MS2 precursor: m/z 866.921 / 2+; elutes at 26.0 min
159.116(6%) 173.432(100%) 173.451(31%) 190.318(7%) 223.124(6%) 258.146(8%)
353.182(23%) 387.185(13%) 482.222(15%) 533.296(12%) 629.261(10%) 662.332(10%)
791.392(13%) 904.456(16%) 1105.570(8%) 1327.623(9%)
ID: [Gln->pyro-Glu]-QIQEM[Oxidation]SIIEEKEEK
Est. probability: 99%
Also possible: none found
Species: Clostridioides difficile | Precursor neutral mass: 1731.827 Da | Residues whose order the peaks leave open: Q1-Q3, S6-I7, K11-K14
Assigned peaks:
m/z 258.15: y2-H2O
m/z 353.18: b3
m/z 387.19: y3-H2O
m/z 482.22: b4
m/z 533.30: y4
m/z 629.26: b5
m/z 662.33: y5
m/z 791.39: y6
m/z 904.46: y7

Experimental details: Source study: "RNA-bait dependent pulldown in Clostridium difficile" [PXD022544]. Organism: Clostridioides difficile 630. The sample: strain: 630; material: cell lysate; extract: RNA-bait pull-down eluate (streptavidin beads). Peptides were generated by digestion with trypsin. These are HCD spectra acquired on Orbitrap Fusion.